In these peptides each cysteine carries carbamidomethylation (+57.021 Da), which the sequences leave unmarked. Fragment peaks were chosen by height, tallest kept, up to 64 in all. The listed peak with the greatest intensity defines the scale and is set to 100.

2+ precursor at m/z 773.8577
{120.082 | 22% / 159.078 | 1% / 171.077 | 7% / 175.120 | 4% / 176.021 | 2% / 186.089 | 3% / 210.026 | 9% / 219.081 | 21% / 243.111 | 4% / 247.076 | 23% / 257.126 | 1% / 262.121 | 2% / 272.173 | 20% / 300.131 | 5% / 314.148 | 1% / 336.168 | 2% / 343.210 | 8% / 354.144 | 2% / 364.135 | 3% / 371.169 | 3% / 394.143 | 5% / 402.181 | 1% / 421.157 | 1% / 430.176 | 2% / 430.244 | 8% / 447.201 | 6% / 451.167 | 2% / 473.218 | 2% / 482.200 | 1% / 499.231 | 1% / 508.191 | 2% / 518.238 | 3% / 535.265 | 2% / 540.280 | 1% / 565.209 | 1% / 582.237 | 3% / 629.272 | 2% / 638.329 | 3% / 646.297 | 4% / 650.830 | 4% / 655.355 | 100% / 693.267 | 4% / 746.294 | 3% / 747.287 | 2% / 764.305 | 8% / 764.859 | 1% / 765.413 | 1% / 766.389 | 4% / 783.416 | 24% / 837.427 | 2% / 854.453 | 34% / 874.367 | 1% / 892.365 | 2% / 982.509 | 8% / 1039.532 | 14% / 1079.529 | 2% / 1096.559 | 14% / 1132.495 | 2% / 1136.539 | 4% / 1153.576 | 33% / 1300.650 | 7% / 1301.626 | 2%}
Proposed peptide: DMFGGGQAQPQSAPR
Certainty: confident
Modified residues: none
Bonds covered: 12 of 14
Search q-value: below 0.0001
Measured neutral mass: 1545.701 Da
Annotated peaks: y1 = 175.120 | y2 = 272.173 | y3 = 343.210 | y4 = 430.244 | y6 = 655.355 | y7 = 783.416 | y8 = 854.453 | y9 = 982.509 | y10 = 1039.532 | y11 = 1096.559 | y12 = 1153.576 | y13 = 1300.650 | y13(2+) = 650.830 | b2 = 247.076 | b3 = 394.143 | b4 = 451.167 | b5 = 508.191 | b6 = 565.209 | b7 = 693.267 | b8 = 764.305 | b9 = 892.365 | y6-17 = 638.329 | y7-17 = 766.389 | y8-17 = 837.427 | y11-17 = 1079.529 | y12-17 = 1136.539 | b8-18 = 746.294 | b8-17 = 747.287 | a2 = 219.081 | p-18(2+) = 764.859 | int(SA) = 159.078 | int(GQ) = 186.089 | int(GGQ) = 243.111 | int(GQA) = 257.126 | int(FGG) = 262.121 | int(GGGQ) = 300.131 | int(GGQA) = 314.148 | F immonium = 120.082

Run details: Peptides were produced with trypsin as the protease. Measured on Q Exactive.